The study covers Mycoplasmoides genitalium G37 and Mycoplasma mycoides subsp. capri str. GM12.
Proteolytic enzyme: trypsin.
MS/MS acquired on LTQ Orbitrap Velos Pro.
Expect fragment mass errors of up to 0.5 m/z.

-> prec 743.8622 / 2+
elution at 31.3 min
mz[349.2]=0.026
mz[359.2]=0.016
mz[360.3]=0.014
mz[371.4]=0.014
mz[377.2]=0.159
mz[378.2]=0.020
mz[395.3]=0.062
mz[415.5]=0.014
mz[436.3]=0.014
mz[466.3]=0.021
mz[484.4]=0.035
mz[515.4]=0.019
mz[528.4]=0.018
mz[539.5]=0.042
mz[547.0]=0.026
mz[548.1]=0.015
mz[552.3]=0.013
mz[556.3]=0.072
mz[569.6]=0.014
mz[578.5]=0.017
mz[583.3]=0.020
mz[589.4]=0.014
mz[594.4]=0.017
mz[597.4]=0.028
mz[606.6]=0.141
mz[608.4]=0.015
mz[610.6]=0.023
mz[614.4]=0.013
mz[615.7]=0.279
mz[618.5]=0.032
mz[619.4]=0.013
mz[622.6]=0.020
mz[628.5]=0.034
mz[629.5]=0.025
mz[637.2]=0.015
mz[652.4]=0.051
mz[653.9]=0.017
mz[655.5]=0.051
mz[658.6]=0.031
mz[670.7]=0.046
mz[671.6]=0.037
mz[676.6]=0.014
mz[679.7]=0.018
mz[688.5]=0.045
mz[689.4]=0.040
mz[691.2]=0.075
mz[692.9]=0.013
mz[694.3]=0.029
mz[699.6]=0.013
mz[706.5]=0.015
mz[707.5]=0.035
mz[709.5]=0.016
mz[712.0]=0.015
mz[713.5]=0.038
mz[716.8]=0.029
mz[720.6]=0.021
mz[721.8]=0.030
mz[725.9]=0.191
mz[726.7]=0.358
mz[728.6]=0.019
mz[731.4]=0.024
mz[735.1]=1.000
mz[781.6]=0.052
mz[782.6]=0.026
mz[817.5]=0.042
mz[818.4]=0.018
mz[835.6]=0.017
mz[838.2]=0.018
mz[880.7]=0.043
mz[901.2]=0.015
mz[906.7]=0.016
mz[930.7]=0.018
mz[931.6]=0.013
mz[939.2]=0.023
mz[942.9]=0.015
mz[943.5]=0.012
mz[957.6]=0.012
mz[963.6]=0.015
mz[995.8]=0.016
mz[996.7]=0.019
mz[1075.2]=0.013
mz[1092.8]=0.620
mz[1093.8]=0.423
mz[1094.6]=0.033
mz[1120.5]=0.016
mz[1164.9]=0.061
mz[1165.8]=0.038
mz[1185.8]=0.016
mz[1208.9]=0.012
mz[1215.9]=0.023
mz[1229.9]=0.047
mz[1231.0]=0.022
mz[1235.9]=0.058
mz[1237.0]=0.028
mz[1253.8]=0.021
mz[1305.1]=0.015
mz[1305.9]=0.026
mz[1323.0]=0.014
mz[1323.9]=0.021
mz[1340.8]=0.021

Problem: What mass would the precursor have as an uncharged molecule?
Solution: Take the m/z, subtract 1.00728, multiply what remains by 2, and you get 1485.710 Da.

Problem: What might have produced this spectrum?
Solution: EQHPDVEIYAASK
ID confidence: 99%
Also possible: none

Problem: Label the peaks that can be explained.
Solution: 377.2 [b3-H2O], 395.3 [b3], 539.5 [y5], 606.6 [y11-H2O^2], 615.7 [y11^2], 652.4 [y6], 688.5 [b6-H2O], 735.1 [prec-H2O^2], 781.6 [y7], 782.6 [y7+i], 817.5 [b7-H2O], 880.7 [y8], 1092.8 [y10], 1093.8 [y10+i], 1229.9 [y11], 1231.0 [y11+i], 1235.9 [b11-H2O], 1237.0 [b11-H2O+i], 1253.8 [b11], 1323.9 [b12-NH3]

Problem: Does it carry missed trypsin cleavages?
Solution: Zero.